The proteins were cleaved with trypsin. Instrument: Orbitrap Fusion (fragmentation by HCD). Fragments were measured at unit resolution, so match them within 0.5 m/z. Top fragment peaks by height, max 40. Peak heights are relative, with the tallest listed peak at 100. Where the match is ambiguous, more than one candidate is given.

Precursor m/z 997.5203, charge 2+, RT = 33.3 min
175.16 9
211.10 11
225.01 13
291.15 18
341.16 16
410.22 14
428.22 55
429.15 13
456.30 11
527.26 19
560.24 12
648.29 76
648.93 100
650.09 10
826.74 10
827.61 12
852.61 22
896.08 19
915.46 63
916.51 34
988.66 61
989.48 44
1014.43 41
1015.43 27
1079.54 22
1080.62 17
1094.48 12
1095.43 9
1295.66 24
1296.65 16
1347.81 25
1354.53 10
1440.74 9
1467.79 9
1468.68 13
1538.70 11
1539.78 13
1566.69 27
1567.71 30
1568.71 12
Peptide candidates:
- RGIEGSSLDVPENIVHSGK	0.90
PTMs: none
Elemental formula: C84H140N26O30
Calculated mass: 1993.0229 Da
Precursor error: +1.6 ppm
Bond coverage: 8 of 18
Neutral mass: 1993.026 Da
Annotation:
m/z 291.15: y_3
m/z 410.22: y_4-H2O
m/z 428.22: y_4
m/z 429.15: y_4 isotope
m/z 456.30: b_4
m/z 527.26: y_5
m/z 852.61: b_16^2+
m/z 896.08: b_17^2+
m/z 915.46: b_9
m/z 916.51: b_9 isotope
m/z 988.66: p-H2O^2+
m/z 1014.43: b_10
m/z 1015.43: b_10 isotope
m/z 1079.54: y_10
m/z 1080.62: y_10 isotope
m/z 1094.48: b_11-NH3
m/z 1095.43: b_11-NH3 isotope
m/z 1354.53: b_13
m/z 1467.79: b_14
m/z 1538.70: y_15
m/z 1539.78: y_15 isotope
m/z 1566.69: b_15
m/z 1567.71: b_15 isotope